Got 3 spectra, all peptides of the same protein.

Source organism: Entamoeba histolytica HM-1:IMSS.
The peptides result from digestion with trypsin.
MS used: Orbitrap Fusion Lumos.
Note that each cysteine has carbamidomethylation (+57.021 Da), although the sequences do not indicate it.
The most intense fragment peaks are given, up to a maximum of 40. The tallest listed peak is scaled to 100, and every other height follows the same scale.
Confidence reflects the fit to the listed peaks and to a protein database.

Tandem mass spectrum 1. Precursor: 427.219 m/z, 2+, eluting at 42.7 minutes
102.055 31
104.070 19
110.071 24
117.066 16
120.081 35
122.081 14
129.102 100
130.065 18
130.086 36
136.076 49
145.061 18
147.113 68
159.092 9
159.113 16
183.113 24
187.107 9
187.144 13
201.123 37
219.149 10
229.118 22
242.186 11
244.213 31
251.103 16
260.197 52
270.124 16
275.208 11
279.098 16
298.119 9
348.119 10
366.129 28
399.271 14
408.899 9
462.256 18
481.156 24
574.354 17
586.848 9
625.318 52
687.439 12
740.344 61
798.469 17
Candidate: LDYSDIK (high)
Labelled peaks:
102.055 31 unassigned
104.070 19 unassigned
110.071 24 unassigned
117.066 16 unassigned
120.081 35 unassigned
122.081 14 unassigned
129.102 100 y1-H2O
130.065 18 unassigned
130.086 36 y1-NH3
136.076 49 imm Y
145.061 18 unassigned
147.113 68 y1
159.092 9 unassigned
159.113 16 unassigned
183.113 24 unassigned
187.107 9 unassigned
187.144 13 unassigned
201.123 37 a2
219.149 10 unassigned
229.118 22 b2
242.186 11 y2-H2O
244.213 31 unassigned
251.103 16 unassigned
260.197 52 y2
270.124 16 unassigned
275.208 11 unassigned
279.098 16 unassigned
298.119 9 unassigned
348.119 10 internal-DYS-H2O
366.129 28 internal-DYS
399.271 14 unassigned
408.899 9 unassigned
462.256 18 y4
481.156 24 internal-DYSD
574.354 17 unassigned
586.848 9 unassigned
625.318 52 y5
687.439 12 unassigned
740.344 61 y6
798.469 17 unassigned

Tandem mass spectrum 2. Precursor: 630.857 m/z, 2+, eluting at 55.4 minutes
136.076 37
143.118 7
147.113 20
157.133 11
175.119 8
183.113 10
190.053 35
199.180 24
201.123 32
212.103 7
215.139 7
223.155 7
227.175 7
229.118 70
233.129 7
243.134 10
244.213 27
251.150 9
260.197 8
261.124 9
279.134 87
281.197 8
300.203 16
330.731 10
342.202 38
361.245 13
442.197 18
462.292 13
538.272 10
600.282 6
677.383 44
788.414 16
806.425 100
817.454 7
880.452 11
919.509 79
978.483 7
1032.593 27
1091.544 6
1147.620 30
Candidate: IDIIESQTTLK (high)
Labelled peaks:
136.076 37 unassigned
143.118 7 unassigned
147.113 20 y1
157.133 11 unassigned
175.119 8 unassigned
183.113 10 unassigned
190.053 35 unassigned
199.180 24 internal-II-CO
201.123 32 a2
212.103 7 unassigned
215.139 7 internal-TL
223.155 7 unassigned
227.175 7 internal-II
229.118 70 b2
233.129 7 unassigned
243.134 10 internal-IE
244.213 27 unassigned
251.150 9 unassigned
260.197 8 y2
261.124 9 unassigned
279.134 87 unassigned
281.197 8 unassigned
300.203 16 unassigned
330.731 10 unassigned
342.202 38 b3
361.245 13 y3
442.197 18 unassigned
462.292 13 y4
538.272 10 unassigned
600.282 6 unassigned
677.383 44 y6
788.414 16 y7-H2O
806.425 100 y7
817.454 7 unassigned
880.452 11 unassigned
919.509 79 y8
978.483 7 unassigned
1032.593 27 y9
1091.544 6 unassigned
1147.620 30 y10

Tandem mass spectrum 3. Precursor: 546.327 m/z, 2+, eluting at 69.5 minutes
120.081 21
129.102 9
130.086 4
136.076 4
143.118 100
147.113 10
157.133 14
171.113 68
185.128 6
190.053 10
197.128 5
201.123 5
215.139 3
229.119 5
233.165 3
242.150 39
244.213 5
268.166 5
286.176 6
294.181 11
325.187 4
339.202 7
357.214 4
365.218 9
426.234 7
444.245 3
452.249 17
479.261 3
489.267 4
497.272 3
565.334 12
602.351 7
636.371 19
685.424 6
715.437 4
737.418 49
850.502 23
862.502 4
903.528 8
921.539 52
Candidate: AVALTALSAFK (high)
Labelled peaks:
120.081 21 imm F
129.102 9 y1-H2O
130.086 4 y1-NH3
136.076 4 unassigned
143.118 100 a2
147.113 10 y1
157.133 14 internal-AL-CO
171.113 68 b2
185.128 6 internal-AL
190.053 10 unassigned
197.128 5 internal-LT-H2O
201.123 5 internal-LS
215.139 3 internal-LT
229.119 5 unassigned
233.165 3 unassigned
242.150 39 b3
244.213 5 unassigned
268.166 5 internal-ALT-H2O
286.176 6 internal-ALT
294.181 11 y2
325.187 4 unassigned
339.202 7 unassigned
357.214 4 internal-ALTA
365.218 9 y3
426.234 7 unassigned
444.245 3 unassigned
452.249 17 y4
479.261 3 unassigned
489.267 4 unassigned
497.272 3 unassigned
565.334 12 y5
602.351 7 unassigned
636.371 19 y6
685.424 6 unassigned
715.437 4 unassigned
737.418 49 y7
850.502 23 y8
862.502 4 unassigned
903.528 8 y9-H2O
921.539 52 y9

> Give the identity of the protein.
Eukaryotic translation initiation factor 3 subunit C N-terminal domain-containing protein (EHI_140610, C4M3N3).

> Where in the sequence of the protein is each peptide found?
AVALTALSAFK (433-443), IDIIESQTTLK (554-564), LDYSDIK (565-571).

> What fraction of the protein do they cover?
They account for 29 of the protein's 614 residues (5%).